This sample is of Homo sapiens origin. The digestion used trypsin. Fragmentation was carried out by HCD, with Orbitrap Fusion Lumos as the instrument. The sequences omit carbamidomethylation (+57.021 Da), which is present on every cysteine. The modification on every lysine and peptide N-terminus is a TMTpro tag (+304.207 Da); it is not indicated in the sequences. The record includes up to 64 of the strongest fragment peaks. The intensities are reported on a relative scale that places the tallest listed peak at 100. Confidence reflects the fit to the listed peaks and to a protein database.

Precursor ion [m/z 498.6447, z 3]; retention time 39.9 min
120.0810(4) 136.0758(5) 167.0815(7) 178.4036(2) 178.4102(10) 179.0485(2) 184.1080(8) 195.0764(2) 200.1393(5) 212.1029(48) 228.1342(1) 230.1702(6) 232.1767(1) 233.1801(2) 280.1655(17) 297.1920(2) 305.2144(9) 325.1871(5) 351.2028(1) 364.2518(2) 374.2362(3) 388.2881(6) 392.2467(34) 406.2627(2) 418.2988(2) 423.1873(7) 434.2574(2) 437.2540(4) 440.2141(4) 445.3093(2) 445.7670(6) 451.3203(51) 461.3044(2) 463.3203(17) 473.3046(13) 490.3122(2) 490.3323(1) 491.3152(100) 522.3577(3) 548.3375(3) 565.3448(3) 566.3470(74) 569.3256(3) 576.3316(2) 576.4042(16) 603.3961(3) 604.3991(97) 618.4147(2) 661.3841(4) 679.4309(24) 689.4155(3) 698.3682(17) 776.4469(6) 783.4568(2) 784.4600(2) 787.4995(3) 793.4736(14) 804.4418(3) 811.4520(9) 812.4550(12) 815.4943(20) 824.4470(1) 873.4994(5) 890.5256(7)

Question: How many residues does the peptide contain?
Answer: Residue count: 8.

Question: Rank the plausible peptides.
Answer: SVIPNIDK (0.99)

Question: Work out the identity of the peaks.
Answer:
- 491.3152: b2
- 604.3991: b3
- 566.3470: y2
- 451.3203: y1
- 212.1029: internal-PN
- 392.2467: b1
- 679.4309: y3
- 815.4943: b5
- 463.3203: a2
- 576.4042: a3
- 793.4736: y4
- 473.3046: b2-H2O
- 305.2144: cleaved tag
- 184.1080: internal-PN-CO
- 890.5256: y5
- 445.7670: y5²⁺
- 776.4469: y4-NH3
- 873.4994: y5-NH3
- 325.1871: internal-IPN
- 200.1393: internal-NI-CO
- 440.2141: internal-PNID
- 437.2540: y5-NH3²⁺
- 548.3375: y2-H2O
- 787.4995: a5
- 364.2518: a1
- 228.1342: internal-NI

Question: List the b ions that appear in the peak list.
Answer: b1, b2, b3 and b5.

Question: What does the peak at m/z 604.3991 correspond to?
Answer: Peak at m/z 604.3991, assigned b3: the first 3 residues (SVI), charge 1+.